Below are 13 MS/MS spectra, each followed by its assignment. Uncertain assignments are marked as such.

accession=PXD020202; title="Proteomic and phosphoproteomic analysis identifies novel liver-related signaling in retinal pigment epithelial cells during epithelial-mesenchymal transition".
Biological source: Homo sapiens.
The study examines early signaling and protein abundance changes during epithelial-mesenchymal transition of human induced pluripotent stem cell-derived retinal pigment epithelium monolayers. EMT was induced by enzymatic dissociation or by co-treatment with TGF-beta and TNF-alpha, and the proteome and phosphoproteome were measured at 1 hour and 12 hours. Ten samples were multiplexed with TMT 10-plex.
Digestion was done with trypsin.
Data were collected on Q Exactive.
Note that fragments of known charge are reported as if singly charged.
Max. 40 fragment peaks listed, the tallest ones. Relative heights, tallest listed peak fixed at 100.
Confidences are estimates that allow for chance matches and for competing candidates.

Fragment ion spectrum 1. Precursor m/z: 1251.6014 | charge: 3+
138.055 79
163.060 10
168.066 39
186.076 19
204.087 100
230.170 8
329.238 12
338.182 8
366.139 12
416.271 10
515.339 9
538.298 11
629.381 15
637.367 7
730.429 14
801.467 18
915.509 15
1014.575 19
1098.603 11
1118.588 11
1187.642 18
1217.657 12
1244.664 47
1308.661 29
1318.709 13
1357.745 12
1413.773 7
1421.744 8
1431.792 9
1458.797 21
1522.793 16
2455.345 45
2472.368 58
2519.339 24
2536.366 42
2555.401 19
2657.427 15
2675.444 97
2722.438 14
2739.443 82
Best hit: [+229.1629]-VSVNTAN[+1216.4229]VTLGPQLM[+15.9949]EVTVYR - strong
Fragment annotation: {"oxonium HexNAc fragment": 138.06, "oxonium HexNAc-2H2O": 168.07, "oxonium HexNAc-H2O": 186.08, "oxonium HexNAc": 204.09, "cleaved tag": 230.17, "b1": 329.24, "y2": 338.18, "oxonium HexHexNAc": 366.14, "b2": 416.27, "b3": 515.34, "y4": 538.30, "b4": 629.38, "y5": 637.37, "b5": 730.43, "b6": 801.47, "b7": 915.51, "b8": 1014.58, "b9-NH3": 1098.60, "y10-CH4SO": 1187.64, "y11-CH4SO": 1244.66, "y11": 1308.66, "y12-CH4SO": 1357.75, "y12": 1421.74, "y13-CH4SO": 1458.80, "y13": 1522.79, "Y0": 2536.37, "Y1": 2739.44}

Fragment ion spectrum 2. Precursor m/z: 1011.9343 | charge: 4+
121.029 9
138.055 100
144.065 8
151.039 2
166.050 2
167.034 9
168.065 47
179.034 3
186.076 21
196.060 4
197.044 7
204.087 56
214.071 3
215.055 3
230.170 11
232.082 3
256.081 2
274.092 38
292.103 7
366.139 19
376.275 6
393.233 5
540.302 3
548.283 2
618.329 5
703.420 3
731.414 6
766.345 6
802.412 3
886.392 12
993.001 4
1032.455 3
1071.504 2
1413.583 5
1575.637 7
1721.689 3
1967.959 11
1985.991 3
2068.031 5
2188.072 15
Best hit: [+229.1629]-YFFNLSSMTC[+57.0215]EK[+229.1629] with an N-glycan of about 2060 Da, composition not settled - strong
Fragment annotation: {"oxonium HexNAc fragment": 138.06, "oxonium HexNAc fragment": 144.07, "oxonium HexNAc-2H2O": 168.07, "oxonium HexNAc-H2O": 186.08, "oxonium HexNAc": 204.09, "cleaved tag": 230.17, "oxonium NeuAc-H2O": 274.09, "oxonium NeuAc": 292.10, "oxonium HexHexNAc": 366.14, "y1": 376.28, "b1": 393.23, "b2": 540.30, "Y0^2": 993.00, "y7": 1071.50, "Y1": 2188.07}

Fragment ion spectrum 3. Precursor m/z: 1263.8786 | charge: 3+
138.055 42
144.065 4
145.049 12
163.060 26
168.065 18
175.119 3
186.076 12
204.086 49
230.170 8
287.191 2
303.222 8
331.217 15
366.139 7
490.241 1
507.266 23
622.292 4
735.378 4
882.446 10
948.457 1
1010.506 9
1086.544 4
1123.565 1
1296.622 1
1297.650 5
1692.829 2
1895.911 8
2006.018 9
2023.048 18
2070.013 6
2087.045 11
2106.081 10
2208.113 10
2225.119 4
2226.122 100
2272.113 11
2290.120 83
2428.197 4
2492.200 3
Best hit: [+229.1629]-TPM[+15.9949]TN[+1702.5813]SSIQFLDNAFR - strong
Fragment annotation: {"oxonium HexNAc fragment": 138.06, "oxonium HexNAc fragment": 144.07, "oxonium HexNAc-2H2O": 168.07, "y1": 175.12, "oxonium HexNAc-H2O": 186.08, "oxonium HexNAc": 204.09, "cleaved tag": 230.17, "a1": 303.22, "b1": 331.22, "oxonium HexHexNAc": 366.14, "y4-NH3": 490.24, "y4": 507.27, "y5": 622.29, "y6": 735.38, "y7": 882.45, "y8": 1010.51, "y11": 1297.65, "y15-CH4SO": 1692.83, "b15-NH3": 1895.91, "Y0": 2087.05, "Y1": 2290.12}

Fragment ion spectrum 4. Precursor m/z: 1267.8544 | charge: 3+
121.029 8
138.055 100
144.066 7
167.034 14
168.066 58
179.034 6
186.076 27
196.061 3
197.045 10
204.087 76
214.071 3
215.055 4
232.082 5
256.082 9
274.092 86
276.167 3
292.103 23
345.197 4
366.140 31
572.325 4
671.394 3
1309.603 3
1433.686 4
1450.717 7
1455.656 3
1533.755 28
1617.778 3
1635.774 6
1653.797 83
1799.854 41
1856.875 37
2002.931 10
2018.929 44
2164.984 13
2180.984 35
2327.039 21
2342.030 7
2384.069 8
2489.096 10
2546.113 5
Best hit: [+229.1629]-DAGVVC[+57.0215]TN[+2350.8304]ETR - strong
Fragment annotation: {"oxonium HexNAc fragment": 138.06, "oxonium HexNAc fragment": 144.07, "oxonium HexNAc-2H2O": 168.07, "oxonium HexNAc-H2O": 186.08, "oxonium HexNAc": 204.09, "oxonium NeuAc-H2O": 274.09, "y2": 276.17, "oxonium NeuAc": 292.10, "b1": 345.20, "oxonium HexHexNAc": 366.14, "b4": 572.33, "b5": 671.39, "Y0": 1450.72, "Y1": 1653.80, "Y1+Fuc": 1799.85, "Y2": 1856.88, "Y2+Fuc": 2002.93, "Y3": 2018.93, "Y4": 2180.98}

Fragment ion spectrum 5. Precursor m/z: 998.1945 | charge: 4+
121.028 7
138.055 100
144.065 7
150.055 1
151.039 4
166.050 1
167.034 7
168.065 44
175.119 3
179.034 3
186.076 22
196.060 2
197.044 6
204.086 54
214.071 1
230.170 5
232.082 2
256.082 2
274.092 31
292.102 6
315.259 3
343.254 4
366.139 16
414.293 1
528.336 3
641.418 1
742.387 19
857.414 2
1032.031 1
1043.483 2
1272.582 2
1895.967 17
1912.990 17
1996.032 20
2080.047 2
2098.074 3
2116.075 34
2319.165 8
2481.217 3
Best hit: [+229.1629]-LAN[+2075.7299]LTQGEDQYYLR with an M+1 precursor - strong
Fragment annotation: {"oxonium HexNAc fragment": 138.06, "oxonium HexNAc fragment": 144.07, "oxonium HexNAc-2H2O": 168.07, "y1": 175.12, "oxonium HexNAc-H2O": 186.08, "oxonium HexNAc": 204.09, "cleaved tag": 230.17, "oxonium NeuAc-H2O": 274.09, "oxonium NeuAc": 292.10, "a1": 315.26, "b1": 343.25, "oxonium HexHexNAc": 366.14, "b2": 414.29, "b3": 528.34, "b4": 641.42, "y5": 742.39, "y6": 857.41, "y8": 1043.48, "y10": 1272.58, "Y0": 1912.99, "Y1": 2116.08, "Y2": 2319.17, "Y3": 2481.22}

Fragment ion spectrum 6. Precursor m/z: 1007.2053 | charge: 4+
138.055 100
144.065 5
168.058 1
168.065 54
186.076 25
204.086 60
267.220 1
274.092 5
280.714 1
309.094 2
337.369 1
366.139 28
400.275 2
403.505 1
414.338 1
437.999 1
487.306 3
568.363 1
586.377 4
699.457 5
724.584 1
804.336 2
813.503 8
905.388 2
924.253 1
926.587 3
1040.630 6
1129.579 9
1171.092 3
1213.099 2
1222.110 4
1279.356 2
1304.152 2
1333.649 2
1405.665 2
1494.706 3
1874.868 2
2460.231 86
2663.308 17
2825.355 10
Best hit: [+229.1629]-VASVININPNTTHSTGSC[+57.0215]R plus an N-glycan near 1769 Da; its composition is open - strong
Fragment annotation: {"oxonium HexNAc fragment": 138.06, "oxonium HexNAc fragment": 144.07, "oxonium HexNAc-2H2O": 168.07, "oxonium HexNAc-H2O": 186.08, "oxonium HexNAc": 204.09, "oxonium HexHexNAc": 366.14, "b2": 400.28, "b3": 487.31, "b4-H2O": 568.36, "b4": 586.38, "b5": 699.46, "y7": 804.34, "b6": 813.50, "y8": 905.39, "b7": 926.59, "b8": 1040.63, "Y1": 2460.23, "Y2": 2663.31, "Y3": 2825.36}

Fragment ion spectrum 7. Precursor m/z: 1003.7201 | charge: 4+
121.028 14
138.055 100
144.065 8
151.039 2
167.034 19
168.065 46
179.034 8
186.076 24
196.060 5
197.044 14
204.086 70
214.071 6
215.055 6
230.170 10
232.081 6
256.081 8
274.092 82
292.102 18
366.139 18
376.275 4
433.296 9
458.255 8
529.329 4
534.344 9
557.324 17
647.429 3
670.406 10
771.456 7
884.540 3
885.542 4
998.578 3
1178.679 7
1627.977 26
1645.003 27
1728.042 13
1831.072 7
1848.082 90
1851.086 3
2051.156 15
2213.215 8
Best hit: [+229.1629]-NNVITLNITGK[+229.1629] plus an N-glycan near 2367 Da; its composition is open - strong
Fragment annotation: {"oxonium HexNAc fragment": 138.06, "oxonium HexNAc fragment": 144.07, "oxonium HexNAc-2H2O": 168.07, "oxonium HexNAc-H2O": 186.08, "oxonium HexNAc": 204.09, "cleaved tag": 230.17, "oxonium NeuAc-H2O": 274.09, "oxonium NeuAc": 292.10, "oxonium HexHexNAc": 366.14, "y1": 376.28, "y2": 433.30, "b2": 458.26, "a3": 529.33, "y3": 534.34, "b3": 557.32, "y4": 647.43, "b4": 670.41, "b5": 771.46, "b6": 884.54, "b7": 998.58, "Y0": 1645.00, "Y1": 1848.08, "Y2": 2051.16, "Y3": 2213.22}

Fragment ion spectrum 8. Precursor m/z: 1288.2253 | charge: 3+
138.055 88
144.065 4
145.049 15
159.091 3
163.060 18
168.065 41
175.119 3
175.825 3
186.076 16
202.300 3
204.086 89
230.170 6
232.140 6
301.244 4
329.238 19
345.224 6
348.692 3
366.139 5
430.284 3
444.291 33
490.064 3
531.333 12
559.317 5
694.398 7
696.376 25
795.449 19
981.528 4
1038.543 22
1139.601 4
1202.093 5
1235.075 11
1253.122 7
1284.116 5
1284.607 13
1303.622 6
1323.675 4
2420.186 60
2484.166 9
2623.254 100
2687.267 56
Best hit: [+229.1629]-VTTYC[+57.0215]N[+1378.4757]ETM[+15.9949]TGWVHDVLGR - strong
Fragment annotation: {"oxonium HexNAc fragment": 138.06, "oxonium HexNAc fragment": 144.07, "immonium W": 159.09, "oxonium HexNAc-2H2O": 168.07, "y1": 175.12, "oxonium HexNAc-H2O": 186.08, "oxonium HexNAc": 204.09, "cleaved tag": 230.17, "y2": 232.14, "a1": 301.24, "b1": 329.24, "y3": 345.22, "y6^2": 348.69, "oxonium HexHexNAc": 366.14, "b2": 430.28, "y4": 444.29, "b3": 531.33, "y5": 559.32, "b4": 694.40, "y6": 696.38, "y7": 795.45, "y8": 981.53, "y9": 1038.54, "y10": 1139.60, "y12-CH4SO": 1323.68, "Y0": 2484.17, "Y1": 2687.27}

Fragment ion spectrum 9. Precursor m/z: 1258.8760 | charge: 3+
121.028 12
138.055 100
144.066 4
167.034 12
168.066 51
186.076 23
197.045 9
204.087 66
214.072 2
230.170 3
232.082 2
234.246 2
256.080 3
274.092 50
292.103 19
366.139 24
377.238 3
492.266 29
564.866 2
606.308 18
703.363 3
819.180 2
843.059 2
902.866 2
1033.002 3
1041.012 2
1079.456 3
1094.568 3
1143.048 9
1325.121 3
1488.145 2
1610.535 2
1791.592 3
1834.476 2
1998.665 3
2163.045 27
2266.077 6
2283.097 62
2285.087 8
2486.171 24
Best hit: [+229.1629]-FDNPPFFQNSTFSFR carrying about 1695 Da of N-glycan of unsettled composition - strong
Fragment annotation: {"oxonium HexNAc fragment": 138.06, "oxonium HexNAc fragment": 144.07, "oxonium HexNAc-2H2O": 168.07, "oxonium HexNAc-H2O": 186.08, "oxonium HexNAc": 204.09, "cleaved tag": 230.17, "oxonium NeuAc-H2O": 274.09, "oxonium NeuAc": 292.10, "oxonium HexHexNAc": 366.14, "b1": 377.24, "b2": 492.27, "b3": 606.31, "b4": 703.36, "b7": 1094.57, "Y1": 2283.10, "Y2": 2486.17}

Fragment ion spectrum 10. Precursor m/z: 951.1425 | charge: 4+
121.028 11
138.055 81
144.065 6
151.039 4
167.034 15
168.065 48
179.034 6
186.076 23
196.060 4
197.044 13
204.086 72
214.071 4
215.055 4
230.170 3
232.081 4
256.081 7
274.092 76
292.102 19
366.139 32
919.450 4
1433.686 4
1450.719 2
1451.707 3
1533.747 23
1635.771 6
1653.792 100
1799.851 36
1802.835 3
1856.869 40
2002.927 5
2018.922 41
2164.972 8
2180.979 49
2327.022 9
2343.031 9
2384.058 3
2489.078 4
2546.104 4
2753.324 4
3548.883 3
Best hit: no reliable match

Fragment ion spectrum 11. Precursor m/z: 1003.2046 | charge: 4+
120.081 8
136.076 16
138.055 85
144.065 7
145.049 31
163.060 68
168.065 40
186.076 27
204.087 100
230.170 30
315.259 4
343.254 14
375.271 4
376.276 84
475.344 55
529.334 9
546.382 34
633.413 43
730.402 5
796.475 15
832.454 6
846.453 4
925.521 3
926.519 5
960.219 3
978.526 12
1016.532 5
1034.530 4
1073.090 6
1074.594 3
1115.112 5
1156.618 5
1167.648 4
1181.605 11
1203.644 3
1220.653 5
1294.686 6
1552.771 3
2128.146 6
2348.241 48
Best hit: [+229.1629]-LWN[+1864.6342]STFLEEYSAVK[+229.1629] - strong
Fragment annotation: {"immonium F": 120.08, "immonium Y": 136.08, "oxonium HexNAc fragment": 138.06, "oxonium HexNAc fragment": 144.07, "oxonium HexNAc-2H2O": 168.07, "oxonium HexNAc-H2O": 186.08, "oxonium HexNAc": 204.09, "cleaved tag": 230.17, "a1": 315.26, "b1": 343.25, "y1": 376.28, "y2": 475.34, "b2": 529.33, "y3": 546.38, "y4": 633.41, "b4": 730.40, "y5": 796.48, "y6": 925.52, "b6": 978.53, "Y0^2": 1073.09, "y8": 1167.65, "b8": 1220.65, "Y1": 2348.24}

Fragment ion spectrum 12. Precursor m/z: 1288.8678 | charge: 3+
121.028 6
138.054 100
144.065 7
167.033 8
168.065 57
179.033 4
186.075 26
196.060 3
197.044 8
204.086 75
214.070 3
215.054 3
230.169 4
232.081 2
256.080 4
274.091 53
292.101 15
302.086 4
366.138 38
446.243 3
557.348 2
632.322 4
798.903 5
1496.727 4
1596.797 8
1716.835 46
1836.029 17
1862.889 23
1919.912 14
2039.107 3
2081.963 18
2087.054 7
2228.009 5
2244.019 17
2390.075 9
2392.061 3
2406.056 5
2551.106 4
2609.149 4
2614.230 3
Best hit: [+229.1629]-ESWPSVFYN[+2350.8304]R - strong
Fragment annotation: {"oxonium HexNAc fragment": 138.05, "oxonium HexNAc fragment": 144.07, "oxonium HexNAc-2H2O": 168.07, "oxonium HexNAc-H2O": 186.08, "oxonium HexNAc": 204.09, "cleaved tag": 230.17, "oxonium NeuAc-H2O": 274.09, "oxonium NeuAc": 292.10, "oxonium HexHexNAc": 366.14, "b2": 446.24, "b3": 632.32, "Y1": 1716.84, "Y1+Fuc": 1862.89, "Y2": 1919.91, "Y3": 2081.96, "Y4": 2244.02, "Y5": 2406.06}

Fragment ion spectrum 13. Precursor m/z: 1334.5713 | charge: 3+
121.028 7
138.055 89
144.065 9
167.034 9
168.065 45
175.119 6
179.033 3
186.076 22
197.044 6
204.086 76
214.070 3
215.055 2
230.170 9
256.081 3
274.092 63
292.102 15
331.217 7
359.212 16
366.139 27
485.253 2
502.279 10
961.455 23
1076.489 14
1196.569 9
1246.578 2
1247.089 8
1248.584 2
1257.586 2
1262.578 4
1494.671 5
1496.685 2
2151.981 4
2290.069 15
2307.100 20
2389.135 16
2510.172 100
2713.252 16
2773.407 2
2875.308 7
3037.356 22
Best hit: [+229.1629]-EPGSNVTMSVDAEC[+57.0215]VPMVR carrying about 1695 Da of N-glycan of unsettled composition - strong
Fragment annotation: {"oxonium HexNAc fragment": 138.06, "oxonium HexNAc fragment": 144.07, "oxonium HexNAc-2H2O": 168.07, "y1": 175.12, "oxonium HexNAc-H2O": 186.08, "oxonium HexNAc": 204.09, "cleaved tag": 230.17, "oxonium NeuAc-H2O": 274.09, "oxonium NeuAc": 292.10, "a1": 331.22, "b1": 359.21, "oxonium HexHexNAc": 366.14, "y4-NH3": 485.25, "y4": 502.28, "y8": 961.46, "y9": 1076.49, "y11": 1262.58, "y13": 1494.67, "Y0": 2307.10, "Y1": 2510.17, "Y2": 2713.25, "Y3": 2875.31, "Y4": 3037.36}